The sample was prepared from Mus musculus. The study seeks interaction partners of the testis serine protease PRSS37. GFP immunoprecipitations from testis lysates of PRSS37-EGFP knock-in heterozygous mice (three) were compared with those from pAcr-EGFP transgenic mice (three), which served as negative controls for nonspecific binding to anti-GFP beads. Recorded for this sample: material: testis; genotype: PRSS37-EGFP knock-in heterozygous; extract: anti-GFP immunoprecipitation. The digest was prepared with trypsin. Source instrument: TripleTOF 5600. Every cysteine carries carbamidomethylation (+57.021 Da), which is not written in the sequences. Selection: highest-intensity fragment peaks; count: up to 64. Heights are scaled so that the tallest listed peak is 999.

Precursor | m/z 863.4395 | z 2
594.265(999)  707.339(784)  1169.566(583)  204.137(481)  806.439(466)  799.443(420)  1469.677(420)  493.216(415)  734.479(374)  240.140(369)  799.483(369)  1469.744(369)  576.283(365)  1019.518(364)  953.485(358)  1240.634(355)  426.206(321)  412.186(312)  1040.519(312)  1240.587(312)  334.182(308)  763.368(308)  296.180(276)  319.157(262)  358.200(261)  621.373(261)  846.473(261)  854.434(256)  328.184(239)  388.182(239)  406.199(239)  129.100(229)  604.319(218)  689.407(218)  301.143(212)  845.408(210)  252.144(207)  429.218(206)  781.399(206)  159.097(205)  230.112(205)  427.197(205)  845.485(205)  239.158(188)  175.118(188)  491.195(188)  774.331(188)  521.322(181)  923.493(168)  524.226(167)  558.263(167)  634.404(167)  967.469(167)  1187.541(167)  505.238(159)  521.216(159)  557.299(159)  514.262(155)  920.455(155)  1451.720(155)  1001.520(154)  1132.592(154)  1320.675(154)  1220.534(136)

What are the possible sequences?
KQTQAESFVLTSSDGK 99%

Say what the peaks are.
y_1-H2O	129.100
y_2	204.137
y_3-H2O	301.143
y_3	319.157
b_3	358.200
y_4-H2O	388.182
y_4	406.199
y_5	493.216
b_5	557.299
y_11-H2O++	576.283
y_6	594.265
y_7	707.339
y_8	806.439
precursor-H2O++	854.434
b_8	920.455
y_9	953.485
b_9-H2O	1001.520
b_9	1019.518
y_10	1040.519
b_10	1132.592
y_11	1169.566
y_12	1240.587
b_12	1320.675
y_14-H2O	1451.720
y_14	1469.677